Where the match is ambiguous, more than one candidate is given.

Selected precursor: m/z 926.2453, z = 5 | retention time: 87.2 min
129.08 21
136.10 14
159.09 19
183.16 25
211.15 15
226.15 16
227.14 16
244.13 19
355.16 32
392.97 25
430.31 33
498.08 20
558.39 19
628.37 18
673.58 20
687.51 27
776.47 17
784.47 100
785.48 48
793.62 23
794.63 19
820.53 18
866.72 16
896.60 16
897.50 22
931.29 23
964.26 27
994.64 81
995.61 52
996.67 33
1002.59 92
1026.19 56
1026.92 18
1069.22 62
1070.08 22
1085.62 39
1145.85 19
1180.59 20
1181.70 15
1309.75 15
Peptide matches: {"DKQVLVHWGFYPDSYDTWVHSNDVDAEIEDAPIPEKPWK via the M+1 peak": "85%"}
Modifications: none
Elemental formula: C214H301N51O65
Cleavages seen: 15 of 38
From protein: SWI/SNF complex subunit SMARCC1 (Smarcc1, P97496)
Taxon: Mus musculus
Residues the ladder does not order: D1-K2, Q3-H7, W8-Y11, P12-D13, S14-V19, H20-D25, D30-A31, P34-E35, P37-K39
Explained peaks: 129.08 (y1-H2O+) | 136.10 (imm. Y) | 159.09 (imm. W) | 226.15 (b2-H2O+) | 227.14 (b2-NH3+) | 244.13 (b2+) | 355.16 (b3-NH3+) | 392.97 (y6++) | 430.31 (y3+) | 498.08 (y8++) | 558.39 (y4+) | 687.51 (y5+ or b11++) | 776.47 (y13++) | 784.47 (y6+) | 785.48 (y6+ M+1) | 793.62 (b13++) | 820.53 (b7+) | 897.50 (y7+) | 994.64 (y8+) | 995.61 (y8+ M+1) | 1002.59 (b25+++) | 1026.19 (b26+++) | 1069.22 (b27+++) | 1085.62 (y28+++) | 1145.85 (y20++) | 1180.59 (y10+) | 1181.70 (y10+ M+1) | 1309.75 (y11+)

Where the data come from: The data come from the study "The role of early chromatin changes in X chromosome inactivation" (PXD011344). The sample originates from Mus musculus. Sample details: strain: TX1072 female embryonic stem cell line or derived clone; material: embryonic stem cell nuclear extract; extract: anti-FLAG immunoprecipitation, on-bead digest. Enzyme: trypsin. Mass spectrometer Orbitrap Fusion, fragmentation HCD. MS2 resolution: low (0.5 m/z tolerance).